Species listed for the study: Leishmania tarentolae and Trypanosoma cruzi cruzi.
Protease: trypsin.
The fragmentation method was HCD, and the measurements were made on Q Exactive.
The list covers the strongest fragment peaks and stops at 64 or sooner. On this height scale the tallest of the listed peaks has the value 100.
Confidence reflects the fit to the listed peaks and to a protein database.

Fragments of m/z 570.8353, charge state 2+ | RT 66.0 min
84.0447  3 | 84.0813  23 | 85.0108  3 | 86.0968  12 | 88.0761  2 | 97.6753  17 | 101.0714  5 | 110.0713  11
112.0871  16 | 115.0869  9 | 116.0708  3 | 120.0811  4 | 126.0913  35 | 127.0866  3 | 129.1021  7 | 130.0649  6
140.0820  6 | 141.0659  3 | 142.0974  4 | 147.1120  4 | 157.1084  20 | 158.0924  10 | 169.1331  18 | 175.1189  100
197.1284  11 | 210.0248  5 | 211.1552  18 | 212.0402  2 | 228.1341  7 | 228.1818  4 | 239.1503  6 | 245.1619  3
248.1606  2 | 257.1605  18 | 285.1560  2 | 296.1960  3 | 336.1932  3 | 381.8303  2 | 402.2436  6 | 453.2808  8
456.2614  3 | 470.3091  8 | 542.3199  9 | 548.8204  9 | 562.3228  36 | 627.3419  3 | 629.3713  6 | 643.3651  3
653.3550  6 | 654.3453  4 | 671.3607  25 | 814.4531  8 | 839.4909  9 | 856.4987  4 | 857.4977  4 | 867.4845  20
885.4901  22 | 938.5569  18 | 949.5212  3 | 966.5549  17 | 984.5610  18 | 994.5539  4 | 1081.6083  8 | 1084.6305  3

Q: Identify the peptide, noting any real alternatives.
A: RVAGWTPVVR, 0.99

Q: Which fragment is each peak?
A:
* 112.0871 = immonium R-NH3
* 157.1084 = y1-H2O
* 158.0924 = y1-NH3
* 169.1331 = PV-CO internal
* 175.1189 = y1
* 197.1284 = PV internal
* 228.1341 = VAG internal
* 228.1818 = a2
* 239.1503 = b2-NH3
* 257.1605 = y2-NH3
* 296.1960 = PVV internal
* 453.2808 = y4-NH3
* 470.3091 = y4
* 562.3228 = precursor-NH3^2
* 643.3651 = a6
* 653.3550 = b6-H2O
* 671.3607 = b6
* 814.4531 = y7
* 839.4909 = a8
* 867.4845 = b8
* 885.4901 = y8
* 938.5569 = a9
* 949.5212 = b9-NH3
* 966.5549 = b9
* 984.5610 = y9

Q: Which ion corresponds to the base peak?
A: m/z 175.1189 is due to y1, that is, the last residue (R), charge 1+.

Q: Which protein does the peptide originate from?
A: GTP-binding protein-like protein (LtaPh_2602600, A0A640KJ98, Leishmania tarentolae), residues 120 to 129.

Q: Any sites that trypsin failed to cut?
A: Yes: after R1 (1 in all).

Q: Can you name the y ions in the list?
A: y1, y4, y7, y8 and y9.